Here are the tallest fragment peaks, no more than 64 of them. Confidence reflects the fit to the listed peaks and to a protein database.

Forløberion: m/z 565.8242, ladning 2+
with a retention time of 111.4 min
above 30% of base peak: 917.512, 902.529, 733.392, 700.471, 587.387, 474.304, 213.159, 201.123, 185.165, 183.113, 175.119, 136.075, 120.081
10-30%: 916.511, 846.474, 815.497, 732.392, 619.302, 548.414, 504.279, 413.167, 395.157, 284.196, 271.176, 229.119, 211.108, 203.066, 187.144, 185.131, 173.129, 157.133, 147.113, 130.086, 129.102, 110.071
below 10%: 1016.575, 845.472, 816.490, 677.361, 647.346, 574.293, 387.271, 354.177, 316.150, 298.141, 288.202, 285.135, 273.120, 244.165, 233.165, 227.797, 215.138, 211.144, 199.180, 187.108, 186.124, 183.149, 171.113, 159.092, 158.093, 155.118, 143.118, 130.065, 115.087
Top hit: Q[Deamidated]VSDLISVLR
Probability correct: 99%
Mods: deamidation on Q1; Chemical formula: C49H87N13O17; Mass error: -0.4 ppm; From protein: Probable ATP-dependent RNA helicase DDX5 (Ddx5, Q61656); Residues: 452-461; Taxon: Mus musculus; Neutral mass: 1129.634 Da; Residues whose order the peaks leave open: Q1-V2
Fragment ions:
175.119: y1
288.202: y2
387.271: y3
474.304: y4
587.387: y5
700.471: y6
815.497: y7
902.529: y8
229.119: b2
316.150: b3
158.093: y1-NH3
271.176: y2-NH3
211.108: b2-H2O
298.141: b3-H2O
413.167: b4-H2O
201.123: a2
185.165: internal VL-CO
187.108: internal VS
203.066: internal SD
213.159: internal VL

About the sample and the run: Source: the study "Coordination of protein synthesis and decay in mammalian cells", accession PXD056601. Taxon: Mus musculus. Enzyme: trypsin. Run on Orbitrap Exploris 480, fragmented with HCD.